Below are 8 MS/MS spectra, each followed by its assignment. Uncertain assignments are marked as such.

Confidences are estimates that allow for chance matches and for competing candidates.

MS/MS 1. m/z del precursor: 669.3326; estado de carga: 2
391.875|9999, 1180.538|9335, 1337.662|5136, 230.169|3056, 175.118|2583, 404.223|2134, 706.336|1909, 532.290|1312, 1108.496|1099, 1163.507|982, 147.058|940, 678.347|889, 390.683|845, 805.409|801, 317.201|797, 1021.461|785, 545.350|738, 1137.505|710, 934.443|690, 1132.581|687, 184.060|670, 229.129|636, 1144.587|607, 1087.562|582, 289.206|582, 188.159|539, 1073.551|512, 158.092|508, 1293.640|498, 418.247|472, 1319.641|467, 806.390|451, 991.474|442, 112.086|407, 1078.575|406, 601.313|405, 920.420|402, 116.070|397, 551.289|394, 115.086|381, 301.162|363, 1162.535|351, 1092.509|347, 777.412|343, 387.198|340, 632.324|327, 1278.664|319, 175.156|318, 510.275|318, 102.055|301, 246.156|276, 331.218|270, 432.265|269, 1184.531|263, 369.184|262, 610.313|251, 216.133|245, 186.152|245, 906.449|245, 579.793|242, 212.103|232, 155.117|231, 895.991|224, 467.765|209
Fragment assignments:
175.118 → y1+ +R
246.156 → y2+ +A
404.223 → y4+ +GT
632.324 → y6+ +VE
806.390 → y7+ +C(pam)
920.420 → y8+ +N
1021.461 → y9+ +T
317.201 → b1+ +(tmt)-S
418.247 → b2+ +T
532.290 → b3+ +N
706.336 → b4+ +C(pam)
805.409 → b5+ +V
934.443 → b6+ +E
991.474 → b7+ +G
1092.509 → b8+ +T
158.092 → y1-NH3+
229.129 → y2-NH3+
387.198 → y4-NH3+
289.206 → a1+
777.412 → a5+
906.449 → a6+
1337.662 → precursor+
102.055 → E immonium
112.086 → R-NH3 immonium
230.169 → tag ion
Candidate: (tmt)-STNC(pam)VEGTAR, probability 90%
Modified residues: a TMT 6/10/11-plex tag on the N-terminus and propionamide on C4 | Residues the ladder does not order: none

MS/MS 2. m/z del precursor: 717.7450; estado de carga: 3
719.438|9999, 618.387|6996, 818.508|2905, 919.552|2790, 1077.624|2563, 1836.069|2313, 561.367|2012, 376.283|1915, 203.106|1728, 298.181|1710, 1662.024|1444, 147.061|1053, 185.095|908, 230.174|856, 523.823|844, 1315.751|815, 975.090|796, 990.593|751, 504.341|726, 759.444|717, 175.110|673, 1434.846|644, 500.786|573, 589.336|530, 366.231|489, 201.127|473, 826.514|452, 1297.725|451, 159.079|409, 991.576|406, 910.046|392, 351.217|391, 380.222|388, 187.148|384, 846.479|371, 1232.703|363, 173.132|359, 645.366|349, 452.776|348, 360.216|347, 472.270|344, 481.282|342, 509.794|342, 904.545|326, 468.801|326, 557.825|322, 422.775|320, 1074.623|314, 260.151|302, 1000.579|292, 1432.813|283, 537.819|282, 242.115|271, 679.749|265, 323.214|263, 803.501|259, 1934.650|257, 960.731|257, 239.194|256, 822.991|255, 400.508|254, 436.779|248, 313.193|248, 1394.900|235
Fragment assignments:
376.283 → y1+ +K(tmt)
504.341 → y2+ +Q
561.367 → y3+ +G
618.387 → y4+ +G
719.438 → y5+ +T
360.216 → y5++
818.508 → y6+ +V
919.552 → y7+ +T
990.593 → y8+ +A
1077.624 → y9+ +S
1662.024 → y13+
1836.069 → y14+ +C(pam)
975.090 → y15++ +I
203.106 → b2+ +TT
481.282 → b7++
1074.623 → b8+ +L
537.819 → b8++
1232.703 → b10+ +SA
1432.813 → b12+ +TV
351.217 → y5-H2O++
822.991 → y13-NH3++
185.095 → b2-H2O+
298.181 → b3-H2O+
472.270 → b7-H2O++
1315.751 → b11-H2O+
175.110 → a2+
159.079 → int. SA
173.132 → int. LS-CO
201.127 → int. LS
230.174 → tag ion
Candidate: TTIC(pam)GK(tmt)GLSATVTGGQK(tmt), probability 99%
Modified residues: propionamide on C4, a TMT 6/10/11-plex tag on K6 and a TMT 6/10/11-plex tag on K17 | Residues the ladder does not order: G5-G7

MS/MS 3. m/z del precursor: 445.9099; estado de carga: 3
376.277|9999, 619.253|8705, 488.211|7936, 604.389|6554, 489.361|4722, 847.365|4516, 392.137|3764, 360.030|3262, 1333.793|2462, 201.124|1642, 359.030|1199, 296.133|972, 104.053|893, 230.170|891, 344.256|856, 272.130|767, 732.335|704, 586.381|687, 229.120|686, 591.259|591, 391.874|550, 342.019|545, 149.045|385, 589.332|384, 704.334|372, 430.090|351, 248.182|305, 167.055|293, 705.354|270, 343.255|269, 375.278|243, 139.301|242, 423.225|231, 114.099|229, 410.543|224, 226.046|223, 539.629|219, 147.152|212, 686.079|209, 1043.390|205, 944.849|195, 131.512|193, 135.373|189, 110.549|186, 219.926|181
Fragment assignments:
376.277 → y1+ +K(tmt)
489.361 → y2+ +I
604.389 → y3+ +D
488.211 → b4+
619.253 → b5+ +M
732.335 → b6+ +I
847.365 → b7+ +D
586.381 → y3-H2O+
591.259 → a5+
201.124 → int. ID-CO
229.120 → int. ID
104.053 → M immonium
230.170 → tag ion
Candidate: SREDMIDIK(tmt), probability 99%
Modified residues: a TMT 6/10/11-plex tag on K9 | Residues the ladder does not order: S1-D4

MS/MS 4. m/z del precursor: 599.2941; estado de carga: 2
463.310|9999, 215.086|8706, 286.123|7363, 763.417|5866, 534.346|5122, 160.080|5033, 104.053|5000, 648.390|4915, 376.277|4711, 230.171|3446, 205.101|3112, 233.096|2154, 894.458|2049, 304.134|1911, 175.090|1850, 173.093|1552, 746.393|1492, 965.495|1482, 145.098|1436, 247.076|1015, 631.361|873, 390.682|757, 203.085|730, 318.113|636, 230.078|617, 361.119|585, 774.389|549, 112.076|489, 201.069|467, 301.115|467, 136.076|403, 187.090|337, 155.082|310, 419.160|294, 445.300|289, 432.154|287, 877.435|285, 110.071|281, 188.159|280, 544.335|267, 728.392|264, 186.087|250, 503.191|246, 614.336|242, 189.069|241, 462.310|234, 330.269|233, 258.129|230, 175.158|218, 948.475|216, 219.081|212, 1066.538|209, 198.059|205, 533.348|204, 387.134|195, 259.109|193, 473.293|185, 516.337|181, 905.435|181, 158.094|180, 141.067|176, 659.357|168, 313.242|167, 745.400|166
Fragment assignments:
376.277 → y1+ +K(tmt)
463.310 → y2+ +S
534.346 → y3+ +A
648.390 → y4+ +N
763.417 → y5+ +D
894.458 → y6+ +M
965.495 → y7+ +A
1066.538 → y8+ +T
233.096 → b2+ +MT
304.134 → b3+ +A
445.300 → y2-H2O+
516.337 → y3-H2O+
631.361 → y4-NH3+
745.400 → y5-H2O+
746.393 → y5-NH3+
877.435 → y6-NH3+
948.475 → y7-NH3+
215.086 → b2-H2O+
286.123 → b3-H2O+
205.101 → a2+
145.098 → int. TA-CO
155.082 → int. TA-H2O
158.094 → int. NA-CO
173.093 → int. TA
175.090 → int. AM-CO
186.087 → int. NA
203.085 → int. AM
219.081 → int. MD-CO
230.078 → int. DN
247.076 → int. MD
301.115 → int. DNA
318.113 → int. AMD
361.119 → int. MDN
419.160 → int. TAMD
432.154 → int. AMDN
104.053 → M immonium
230.171 → tag ion
Candidate: MTAMDNASK(tmt), probability 99%
Modified residues: a TMT 6/10/11-plex tag on K9 | Residues the ladder does not order: none

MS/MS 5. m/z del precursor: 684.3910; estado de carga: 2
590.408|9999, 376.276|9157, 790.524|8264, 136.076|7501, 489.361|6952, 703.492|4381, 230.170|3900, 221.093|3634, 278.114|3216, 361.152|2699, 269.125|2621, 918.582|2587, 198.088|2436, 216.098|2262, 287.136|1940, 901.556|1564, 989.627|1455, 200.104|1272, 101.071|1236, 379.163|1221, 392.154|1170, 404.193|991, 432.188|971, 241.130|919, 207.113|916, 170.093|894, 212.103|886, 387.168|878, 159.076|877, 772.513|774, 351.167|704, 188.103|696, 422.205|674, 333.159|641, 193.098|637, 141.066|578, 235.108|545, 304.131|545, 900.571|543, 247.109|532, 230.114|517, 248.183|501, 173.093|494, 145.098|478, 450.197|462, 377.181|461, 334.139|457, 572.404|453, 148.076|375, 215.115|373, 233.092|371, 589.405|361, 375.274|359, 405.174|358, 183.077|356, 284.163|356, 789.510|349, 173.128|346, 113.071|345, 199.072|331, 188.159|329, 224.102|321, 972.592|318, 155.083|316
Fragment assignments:
376.276 → y1+ +K(tmt)
489.361 → y2+ +L
590.408 → y3+ +T
703.492 → y4+ +L
790.524 → y5+ +S
918.582 → y6+ +Q
989.627 → y7+ +A
221.093 → b2+ +YG
278.114 → b3+ +G
379.163 → b4+ +T
450.197 → b5+ +A
572.404 → y3-H2O+
772.513 → y5-H2O+
900.571 → y6-H2O+
901.556 → y6-NH3+
972.592 → y7-NH3+
361.152 → b4-H2O+
432.188 → b5-H2O+
193.098 → a2+
351.167 → a4+
422.205 → a5+
141.066 → int. GT-H2O
145.098 → int. TA-CO
155.083 → int. TA-H2O
159.076 → int. GT
173.093 → int. TA
188.103 → int. QS-CO
198.088 → int. QS-H2O
200.104 → int. AQ
212.103 → int. GTA-H2O
216.098 → int. QS
230.114 → int. GTA
269.125 → int. AQS-H2O
287.136 → int. AQS
101.071 → Q immonium
136.076 → Y immonium
230.170 → tag ion
Candidate: YGGTAQSLTLK(tmt), probability 99%
Modified residues: a TMT 6/10/11-plex tag on K11 | Residues the ladder does not order: Y1-G2

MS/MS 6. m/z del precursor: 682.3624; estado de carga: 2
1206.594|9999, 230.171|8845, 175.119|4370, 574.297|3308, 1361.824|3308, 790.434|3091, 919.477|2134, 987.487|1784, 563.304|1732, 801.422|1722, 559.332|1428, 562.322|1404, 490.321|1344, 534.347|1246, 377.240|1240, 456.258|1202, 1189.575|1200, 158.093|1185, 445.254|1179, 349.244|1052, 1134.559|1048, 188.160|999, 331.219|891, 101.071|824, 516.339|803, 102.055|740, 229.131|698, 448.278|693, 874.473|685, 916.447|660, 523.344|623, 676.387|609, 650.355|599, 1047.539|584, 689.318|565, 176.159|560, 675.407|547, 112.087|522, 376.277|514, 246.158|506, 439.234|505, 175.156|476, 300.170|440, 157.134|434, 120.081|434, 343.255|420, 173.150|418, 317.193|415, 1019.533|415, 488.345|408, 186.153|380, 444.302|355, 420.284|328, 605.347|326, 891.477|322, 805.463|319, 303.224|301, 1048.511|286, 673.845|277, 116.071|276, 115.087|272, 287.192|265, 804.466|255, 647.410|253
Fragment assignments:
175.119 → y1+ +R
246.158 → y2+ +A
317.193 → y3+ +A
445.254 → y4+ +Q
574.297 → y5+ +E
801.422 → y7+ +LN
916.447 → y8+ +N(deam)
987.487 → y9+ +A
377.240 → b1+ +(tmt)-F
448.278 → b2+ +A
563.304 → b3+ +N(deam)
676.387 → b4+ +L
790.434 → b5+ +N
919.477 → b6+ +E
1047.539 → b7+ +Q
158.093 → y1-NH3+
229.131 → y2-NH3+
300.170 → y3-NH3+
349.244 → a1+
420.284 → a2+
891.477 → a6+
1019.533 → a7+
673.845 → precursor-NH3++
101.071 → Q immonium
102.055 → E immonium
112.087 → R-NH3 immonium
120.081 → F immonium
230.171 → tag ion
Candidate: (tmt)-FAN(deam)LNEQAAR, probability 55%; else (tmt)-FANLN(deam)EQAAR, probability 45%

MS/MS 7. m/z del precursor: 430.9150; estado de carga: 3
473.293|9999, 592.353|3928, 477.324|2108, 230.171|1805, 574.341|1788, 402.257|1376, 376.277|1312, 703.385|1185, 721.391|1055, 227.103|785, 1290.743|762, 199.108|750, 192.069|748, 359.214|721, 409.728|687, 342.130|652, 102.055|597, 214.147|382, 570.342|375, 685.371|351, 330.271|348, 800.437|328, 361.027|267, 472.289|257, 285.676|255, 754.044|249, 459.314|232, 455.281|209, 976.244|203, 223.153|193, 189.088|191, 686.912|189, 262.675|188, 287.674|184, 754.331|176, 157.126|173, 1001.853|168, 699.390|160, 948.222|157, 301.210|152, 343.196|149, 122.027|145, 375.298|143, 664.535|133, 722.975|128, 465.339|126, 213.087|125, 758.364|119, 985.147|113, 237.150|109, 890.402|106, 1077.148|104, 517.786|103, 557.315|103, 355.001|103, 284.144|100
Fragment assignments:
376.277 → y1+ +K(tmt)
477.324 → y2+ +T
592.353 → y3+ +D
721.391 → y4+ +E
409.728 → y5++ +P
473.293 → b2+ +K(tmt)D
237.150 → b2++
570.342 → b3+ +P
285.676 → b3++
699.390 → b4+ +E
459.314 → y2-H2O+
574.341 → y3-H2O+
287.674 → y3-H2O++
703.385 → y4-H2O+
800.437 → y5-H2O+
455.281 → b2-H2O+
330.271 → a1+
199.108 → int. PE-CO
213.087 → int. DP
227.103 → int. PE
342.130 → int. DPE
102.055 → E immonium
230.171 → tag ion
Candidate: K(tmt)DPEDTK(tmt), probability 70%; else (tmt)-KDPEDTK(tmt), probability 5%; else something else, probability 25%

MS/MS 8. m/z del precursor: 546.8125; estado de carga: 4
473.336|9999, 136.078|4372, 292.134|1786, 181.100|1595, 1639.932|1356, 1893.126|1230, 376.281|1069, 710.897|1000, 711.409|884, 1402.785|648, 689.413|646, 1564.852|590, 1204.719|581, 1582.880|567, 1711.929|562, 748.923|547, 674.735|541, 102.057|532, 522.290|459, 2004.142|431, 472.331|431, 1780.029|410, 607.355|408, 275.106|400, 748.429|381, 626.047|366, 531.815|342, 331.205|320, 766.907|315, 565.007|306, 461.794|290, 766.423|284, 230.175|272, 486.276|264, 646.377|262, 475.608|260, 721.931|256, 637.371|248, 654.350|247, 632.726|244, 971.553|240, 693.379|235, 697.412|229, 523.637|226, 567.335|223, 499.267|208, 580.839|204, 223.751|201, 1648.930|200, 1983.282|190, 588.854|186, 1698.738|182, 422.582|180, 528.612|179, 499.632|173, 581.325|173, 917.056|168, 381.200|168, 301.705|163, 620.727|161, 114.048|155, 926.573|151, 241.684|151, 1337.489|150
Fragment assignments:
376.281 → y1+ +K(tmt)
473.336 → y2+ +P
689.413 → y4+ +SE
971.553 → y7+ +PNA
486.276 → y7++
721.931 → y9++ +K(tmt)N
565.007 → y11+++ +IH
1780.029 → y12+ +S
1893.126 → y13+ +L
292.134 → b2+ +YQ
607.355 → b8++
475.608 → b10+++ +PN
748.429 → b11++ +A
1582.880 → b12+ +S
1711.929 → b13+ +E
2004.142 → y14-NH3+
275.106 → b2-NH3+
1564.852 → b12-H2O+
102.057 → E immonium
136.078 → Y immonium
230.175 → tag ion
Candidate: YQLSIHK(tmt)NPNASEPK(tmt), probability 99%
Modified residues: a TMT 6/10/11-plex tag on K7 and a TMT 6/10/11-plex tag on K15 | Residues the ladder does not order: Y1-Q2, I5-H6, K7-N8, P9-N10

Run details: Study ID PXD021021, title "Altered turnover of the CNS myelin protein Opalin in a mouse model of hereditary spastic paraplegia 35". Sample species: Mus musculus. Digest: trypsin. Acquisition was done on LTQ Orbitrap Velos. Processing: isotope clusters collapsed and converted to charge 1; other peaks left as measured.